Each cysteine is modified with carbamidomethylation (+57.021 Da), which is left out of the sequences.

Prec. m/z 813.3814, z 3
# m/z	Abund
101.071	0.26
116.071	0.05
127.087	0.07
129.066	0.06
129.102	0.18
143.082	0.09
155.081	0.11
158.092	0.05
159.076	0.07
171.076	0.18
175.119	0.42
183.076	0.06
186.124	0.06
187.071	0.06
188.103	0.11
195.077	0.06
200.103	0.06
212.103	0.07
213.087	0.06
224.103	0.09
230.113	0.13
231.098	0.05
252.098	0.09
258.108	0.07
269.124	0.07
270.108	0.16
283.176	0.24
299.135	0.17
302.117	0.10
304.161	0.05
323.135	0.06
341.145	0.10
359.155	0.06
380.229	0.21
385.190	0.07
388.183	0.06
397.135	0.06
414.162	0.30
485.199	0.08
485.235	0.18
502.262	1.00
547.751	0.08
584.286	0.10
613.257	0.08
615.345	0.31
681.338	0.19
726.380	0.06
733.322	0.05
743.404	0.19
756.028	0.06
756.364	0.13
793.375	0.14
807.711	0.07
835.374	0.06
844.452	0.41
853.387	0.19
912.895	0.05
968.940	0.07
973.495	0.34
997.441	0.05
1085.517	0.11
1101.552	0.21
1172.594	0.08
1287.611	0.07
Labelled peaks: 175.119 is y1; 304.161 is y2; 502.262 is y4; 615.345 is y5; 743.404 is y6; 844.452 is y7; 973.495 is y8; 1101.552 is y9; 1172.594 is y10; 1287.611 is y11; 793.375 is y14²⁺; 756.028 is y21³⁺; 270.108 is b3; 853.387 is b9; 733.322 is b15²⁺; 968.940 is b19²⁺; 158.092 is y1-NH3; 388.183 is y3-NH3; 485.235 is y4-NH3; 726.380 is y6-NH3; 252.098 is b3-H2O; 835.374 is b9-H2O; 807.711 is prec-NH3³⁺; 127.087 is int(GP-CO); 143.082 is int(P[Oxidation]G-CO); 155.081 is int(GP); 159.076 is int(DA-CO); 171.076 is int(P[Oxidation]G); 186.124 is int(GK); 187.071 is int(DA); 200.103 is int(AQ); 212.103 is int(TQ-H2O); 213.087 is int(ET-H2O); 230.113 is int(TQ); 231.098 is int(ET); 258.108 is int(QE); 283.176 is int(PGK); 299.135 is int(P[Oxidation]GQ); 302.117 is int(P[Oxidation]GM); 341.145 is int(QET-H2O); 359.155 is int(QET); 380.229 is int(PPGK); 414.162 is int(P[Oxidation]GQD); 485.199 is int(P[Oxidation]GQDA); 584.286 is int(PGKP[Oxidation]GM); 613.257 is int(P[Oxidation]GQDAQ); 101.071 is Q immonium; 756.364 is y21³⁺ 13C
Top candidate: DGPPGKP[Oxidation]GMP[Oxidation]GQDAQETQLPTER (very low, 35%); else DGPP[Oxidation]GKPGMP[Oxidation]GQDAQETQLPTER (very low, 35%)

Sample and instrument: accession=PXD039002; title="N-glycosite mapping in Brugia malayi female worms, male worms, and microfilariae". The sample analysed here came from Brugia malayi. Recorded for this sample: material: whole worms; time: adult male; treatment: PNGase F deglycosylation in 18O water; extract: total tryptic peptides (no enrichment). Proteins were cut into peptides with trypsin. Which instrument? Q Exactive.